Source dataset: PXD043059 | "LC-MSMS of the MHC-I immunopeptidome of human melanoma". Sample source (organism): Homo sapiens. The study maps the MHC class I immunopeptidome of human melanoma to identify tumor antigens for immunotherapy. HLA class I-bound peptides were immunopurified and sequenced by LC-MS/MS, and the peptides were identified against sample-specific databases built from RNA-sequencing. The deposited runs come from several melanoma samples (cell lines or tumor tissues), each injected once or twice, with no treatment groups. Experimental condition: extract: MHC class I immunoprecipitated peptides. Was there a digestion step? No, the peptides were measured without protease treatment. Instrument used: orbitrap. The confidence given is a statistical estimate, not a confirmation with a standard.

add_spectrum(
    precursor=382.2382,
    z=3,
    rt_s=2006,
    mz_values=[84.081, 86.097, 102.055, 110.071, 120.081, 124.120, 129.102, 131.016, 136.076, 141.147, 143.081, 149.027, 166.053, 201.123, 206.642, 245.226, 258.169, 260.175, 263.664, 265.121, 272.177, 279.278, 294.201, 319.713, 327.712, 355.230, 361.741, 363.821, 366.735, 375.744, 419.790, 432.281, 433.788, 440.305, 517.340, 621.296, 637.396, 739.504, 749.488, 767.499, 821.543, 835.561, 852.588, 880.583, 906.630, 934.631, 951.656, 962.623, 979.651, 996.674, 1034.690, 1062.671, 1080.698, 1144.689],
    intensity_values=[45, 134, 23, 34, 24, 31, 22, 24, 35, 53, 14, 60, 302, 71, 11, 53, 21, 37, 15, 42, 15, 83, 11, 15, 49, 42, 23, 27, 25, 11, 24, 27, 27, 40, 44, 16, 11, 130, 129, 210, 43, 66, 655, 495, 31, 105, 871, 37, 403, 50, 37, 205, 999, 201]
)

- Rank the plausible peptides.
  RVRNKLIVM[+15.9949] 99%

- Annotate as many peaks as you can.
  immonium K-NH3 at 84.081, immonium L/I at 86.097, y1-CH4SO at 102.055, b2-NH3++ at 120.081, y1 at 166.053, y2-CH4SO at 201.123, b3++ at 206.642, b4++ at 263.664, y2 at 265.121, b5++ at 327.712, b6-NH3++ at 375.744, b7-NH3++ at 432.281, a6 at 739.504, b6-H2O at 749.488, b6 at 767.499, a7 at 852.588, b7 at 880.583, a8 at 951.656, b8-NH3 at 962.623, b8 at 979.651, parent at 1144.689

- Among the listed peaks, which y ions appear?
  y1 and y2.